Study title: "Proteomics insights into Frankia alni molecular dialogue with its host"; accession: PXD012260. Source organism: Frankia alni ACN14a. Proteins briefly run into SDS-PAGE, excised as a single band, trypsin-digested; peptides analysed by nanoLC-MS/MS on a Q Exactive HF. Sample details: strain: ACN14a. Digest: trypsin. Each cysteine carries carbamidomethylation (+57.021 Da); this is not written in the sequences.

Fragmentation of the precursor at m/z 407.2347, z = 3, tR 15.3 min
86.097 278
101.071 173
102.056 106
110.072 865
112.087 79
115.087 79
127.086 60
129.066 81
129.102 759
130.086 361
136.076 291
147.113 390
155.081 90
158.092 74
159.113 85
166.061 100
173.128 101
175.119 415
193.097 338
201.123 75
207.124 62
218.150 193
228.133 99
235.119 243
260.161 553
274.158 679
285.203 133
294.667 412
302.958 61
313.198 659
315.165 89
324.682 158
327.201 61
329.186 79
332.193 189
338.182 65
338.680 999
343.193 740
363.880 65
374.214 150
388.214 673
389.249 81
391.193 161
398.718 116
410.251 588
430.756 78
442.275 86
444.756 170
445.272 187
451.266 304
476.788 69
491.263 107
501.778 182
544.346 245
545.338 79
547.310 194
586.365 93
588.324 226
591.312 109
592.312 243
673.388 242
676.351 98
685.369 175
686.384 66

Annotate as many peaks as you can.
* 147.11 = y1 +K
* 218.15 = y2 +A
* 332.19 = y3 +N
* 445.27 = y4 +L
* 544.35 = y5 +V
* 673.39 = y6 +E
* 313.20 = b3 +RGV
* 410.25 = b4 +P
* 547.31 = b5 +H
* 274.16 = b5++
* 676.35 = b6 +E
* 338.68 = b6++
* 388.21 = b7++ +V
* 444.76 = b8++ +L
* 501.78 = b9++ +N
* 129.10 = y1-H2O
* 130.09 = y1-NH3
* 201.12 = y2-NH3
* 315.17 = y3-NH3
* 285.20 = a3
* 207.12 = int. PH-CO
* 228.13 = int. LN
* 235.12 = int. PH
* 327.20 = int. VLN
* 86.10 = immonium L/I
* 102.06 = immonium E
* 110.07 = immonium H
* 112.09 = immonium R-NH3

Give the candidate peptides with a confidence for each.
* RGVPHEVLNAK, probability 99%